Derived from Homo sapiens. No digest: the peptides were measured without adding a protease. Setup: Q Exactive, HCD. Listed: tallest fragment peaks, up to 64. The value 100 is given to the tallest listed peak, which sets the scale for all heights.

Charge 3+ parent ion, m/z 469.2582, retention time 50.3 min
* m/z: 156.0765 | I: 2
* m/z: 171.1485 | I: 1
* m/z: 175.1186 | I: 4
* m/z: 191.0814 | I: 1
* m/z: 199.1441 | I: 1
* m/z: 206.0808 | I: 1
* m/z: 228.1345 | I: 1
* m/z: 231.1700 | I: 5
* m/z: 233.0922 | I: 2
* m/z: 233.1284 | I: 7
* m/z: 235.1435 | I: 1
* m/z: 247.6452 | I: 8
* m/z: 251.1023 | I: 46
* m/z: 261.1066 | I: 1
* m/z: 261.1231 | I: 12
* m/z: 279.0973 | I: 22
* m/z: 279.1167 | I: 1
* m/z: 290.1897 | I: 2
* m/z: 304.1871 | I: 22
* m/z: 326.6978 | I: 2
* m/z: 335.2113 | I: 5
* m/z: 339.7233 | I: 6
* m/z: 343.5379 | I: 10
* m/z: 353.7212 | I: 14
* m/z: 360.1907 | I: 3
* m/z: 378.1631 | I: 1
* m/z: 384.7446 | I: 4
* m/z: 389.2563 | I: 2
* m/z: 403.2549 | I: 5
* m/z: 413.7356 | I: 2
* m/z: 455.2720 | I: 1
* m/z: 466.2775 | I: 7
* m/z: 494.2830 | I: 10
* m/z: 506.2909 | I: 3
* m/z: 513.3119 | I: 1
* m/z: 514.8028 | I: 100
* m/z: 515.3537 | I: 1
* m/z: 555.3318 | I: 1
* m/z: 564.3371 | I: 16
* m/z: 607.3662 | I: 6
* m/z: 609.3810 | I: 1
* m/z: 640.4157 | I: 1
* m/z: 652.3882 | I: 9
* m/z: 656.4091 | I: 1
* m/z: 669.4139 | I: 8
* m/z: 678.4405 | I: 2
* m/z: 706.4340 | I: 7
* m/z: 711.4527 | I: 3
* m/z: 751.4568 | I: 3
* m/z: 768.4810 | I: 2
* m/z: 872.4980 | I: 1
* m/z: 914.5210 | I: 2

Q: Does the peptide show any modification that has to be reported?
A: Nope.

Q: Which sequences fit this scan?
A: DYVPYVPLRQR
Chance of being right: 99%

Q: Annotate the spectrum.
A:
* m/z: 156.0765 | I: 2 ?
* m/z: 171.1485 | I: 1 ?
* m/z: 175.1186 | I: 4 y1
* m/z: 191.0814 | I: 1 ?
* m/z: 199.1441 | I: 1 ?
* m/z: 206.0808 | I: 1 ?
* m/z: 228.1345 | I: 1 ?
* m/z: 231.1700 | I: 5 ?
* m/z: 233.0922 | I: 2 ?
* m/z: 233.1284 | I: 7 internal-PY-CO
* m/z: 235.1435 | I: 1 ?
* m/z: 247.6452 | I: 8 ?
* m/z: 251.1023 | I: 46 a2
* m/z: 261.1066 | I: 1 ?
* m/z: 261.1231 | I: 12 internal-PY
* m/z: 279.0973 | I: 22 b2
* m/z: 279.1167 | I: 1 ?
* m/z: 290.1897 | I: 2 ?
* m/z: 304.1871 | I: 22 ?
* m/z: 326.6978 | I: 2 y5-NH3^2
* m/z: 335.2113 | I: 5 y5^2
* m/z: 339.7233 | I: 6 ?
* m/z: 343.5379 | I: 10 y8^3
* m/z: 353.7212 | I: 14 ?
* m/z: 360.1907 | I: 3 internal-YVP
* m/z: 378.1631 | I: 1 b3
* m/z: 384.7446 | I: 4 y6^2
* m/z: 389.2563 | I: 2 ?
* m/z: 403.2549 | I: 5 ?
* m/z: 413.7356 | I: 2 ?
* m/z: 455.2720 | I: 1 ?
* m/z: 466.2775 | I: 7 y7^2
* m/z: 494.2830 | I: 10 ?
* m/z: 506.2909 | I: 3 y8-NH3^2
* m/z: 513.3119 | I: 1 ?
* m/z: 514.8028 | I: 100 y8^2
* m/z: 515.3537 | I: 1 ?
* m/z: 555.3318 | I: 1 y4-NH3
* m/z: 564.3371 | I: 16 y9^2
* m/z: 607.3662 | I: 6 ?
* m/z: 609.3810 | I: 1 ?
* m/z: 640.4157 | I: 1 ?
* m/z: 652.3882 | I: 9 y5-NH3
* m/z: 656.4091 | I: 1 ?
* m/z: 669.4139 | I: 8 y5
* m/z: 678.4405 | I: 2 ?
* m/z: 706.4340 | I: 7 ?
* m/z: 711.4527 | I: 3 ?
* m/z: 751.4568 | I: 3 y6-NH3
* m/z: 768.4810 | I: 2 y6
* m/z: 872.4980 | I: 1 ?
* m/z: 914.5210 | I: 2 y7-NH3